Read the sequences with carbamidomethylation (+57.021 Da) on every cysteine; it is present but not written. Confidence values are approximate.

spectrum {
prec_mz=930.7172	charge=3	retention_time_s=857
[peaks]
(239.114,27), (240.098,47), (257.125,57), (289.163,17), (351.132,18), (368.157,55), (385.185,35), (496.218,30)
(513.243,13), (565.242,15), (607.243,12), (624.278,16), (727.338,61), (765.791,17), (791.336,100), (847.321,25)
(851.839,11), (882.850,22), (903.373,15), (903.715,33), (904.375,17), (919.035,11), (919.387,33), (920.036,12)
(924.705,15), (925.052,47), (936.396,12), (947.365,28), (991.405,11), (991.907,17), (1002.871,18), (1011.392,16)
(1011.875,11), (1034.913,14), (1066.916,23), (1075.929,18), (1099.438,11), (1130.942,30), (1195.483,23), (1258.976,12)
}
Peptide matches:
* QQQQQQQEAYDDEDHQPEM[+15.9949]EGGR - high, 99%
Elemental formula: C110H164N36O48S; Bond coverage: 12 of 22; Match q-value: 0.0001; Precursor neutral mass: 2789.130 Da
Peak assignments:
- b2-18, 239.114
- b2-17, 240.098
- b2, 257.125
- y3, 289.163
- b3-17, 368.157
- b3, 385.185
- b4-17, 496.218
- b4, 513.243
- y5, 565.242
- b5-17, 624.278
- y7-64, 727.338
- y13(2+), 765.791
- y7, 791.336
- y14(2+), 847.321
- y15(2+), 882.850
- y8, 919.387
- precursor-18(3+), 924.705
- precursor-17(3+), 925.052
- y16(2+), 947.365
- b16-18(2+), 991.405
- b16-17(2+), 991.907
- y17-17(2+), 1002.871
- y17(2+), 1011.392
- y18-17(2+), 1066.916
- y19-17(2+), 1130.942

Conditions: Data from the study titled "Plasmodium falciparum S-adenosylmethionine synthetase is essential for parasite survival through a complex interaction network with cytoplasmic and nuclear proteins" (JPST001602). Sample conditions: organism: Plasmodium falciparum; strain: NF54; extract: streptavidin pull-down of biotinylated proteins; method: nanoLC-MS/MS Orbitrap Exploris 480 DDA positive mode. Digested with trypsin. Precursor fragmentation: HCD.